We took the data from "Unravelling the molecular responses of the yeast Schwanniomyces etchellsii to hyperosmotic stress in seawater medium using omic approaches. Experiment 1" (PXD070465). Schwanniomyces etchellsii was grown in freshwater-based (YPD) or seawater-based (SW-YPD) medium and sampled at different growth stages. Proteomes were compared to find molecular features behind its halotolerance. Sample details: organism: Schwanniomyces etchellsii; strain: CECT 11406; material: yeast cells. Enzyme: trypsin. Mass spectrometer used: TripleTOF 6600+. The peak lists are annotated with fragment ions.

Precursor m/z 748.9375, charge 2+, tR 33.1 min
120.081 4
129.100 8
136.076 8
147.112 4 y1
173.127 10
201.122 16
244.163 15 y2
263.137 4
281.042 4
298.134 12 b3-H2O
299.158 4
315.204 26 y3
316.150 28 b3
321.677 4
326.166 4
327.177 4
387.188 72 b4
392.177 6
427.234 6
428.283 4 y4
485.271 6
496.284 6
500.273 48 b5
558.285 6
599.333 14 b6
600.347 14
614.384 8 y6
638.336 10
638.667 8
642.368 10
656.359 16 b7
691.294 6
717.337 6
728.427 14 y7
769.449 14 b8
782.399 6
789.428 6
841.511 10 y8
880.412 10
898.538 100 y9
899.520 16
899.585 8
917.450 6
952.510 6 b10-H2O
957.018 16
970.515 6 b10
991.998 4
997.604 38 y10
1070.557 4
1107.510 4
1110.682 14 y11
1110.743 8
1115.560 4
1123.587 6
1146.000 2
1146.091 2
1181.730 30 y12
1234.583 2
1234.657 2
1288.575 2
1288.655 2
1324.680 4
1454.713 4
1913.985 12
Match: (ac)-SSVAIVGINSVIAPK
Posterior probability: 99%
Modified residues: acetylation on the N-terminus
Elemental formula: C67H117N17O21
Theoretical neutral mass: 1495.8610 Da
Precursor error: -0.4 ppm
Explained intensity: 63%
Cleavages seen: 12 of 14
Stretches of unproven order: S1-V3